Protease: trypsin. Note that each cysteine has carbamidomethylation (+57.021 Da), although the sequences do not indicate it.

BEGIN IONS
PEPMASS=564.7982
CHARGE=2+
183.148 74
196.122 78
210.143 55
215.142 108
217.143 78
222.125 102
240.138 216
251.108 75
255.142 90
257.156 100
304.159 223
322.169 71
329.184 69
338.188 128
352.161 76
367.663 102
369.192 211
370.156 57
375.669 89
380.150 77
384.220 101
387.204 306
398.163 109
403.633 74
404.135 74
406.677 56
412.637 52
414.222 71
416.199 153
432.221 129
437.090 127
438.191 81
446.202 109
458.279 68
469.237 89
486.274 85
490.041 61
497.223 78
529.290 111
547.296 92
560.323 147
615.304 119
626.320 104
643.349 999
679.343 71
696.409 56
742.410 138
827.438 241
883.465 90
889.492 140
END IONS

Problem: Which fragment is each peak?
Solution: {"222.125": "b(2)-H2O", "240.138": "b(2)", "304.159": "y(2)", "322.169": "y(5)++", "369.192": "b(3)-H2O", "387.204": "b(3)", "458.279": "a(4)", "469.237": "b(4)-NH3", "486.274": "b(4)", "626.320": "y(5)-NH3", "643.349": "y(5)", "696.409": "b(6)", "742.410": "y(6)", "889.492": "y(7)"}

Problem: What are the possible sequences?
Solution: [-17.0265]-QKFVPIEER, probability 98%

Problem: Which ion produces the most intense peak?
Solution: Peak m/z 643.349 -> y(5): the last 5 residues (PIEER), charge 1+.

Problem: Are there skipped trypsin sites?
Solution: 1, on the C-terminal side of K2.

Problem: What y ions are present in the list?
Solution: y2, y5, y6 and y7.

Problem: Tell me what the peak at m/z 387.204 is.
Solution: At m/z 387.204 the ion is b(3), which denotes the first 3 residues (QKF), charge 1+.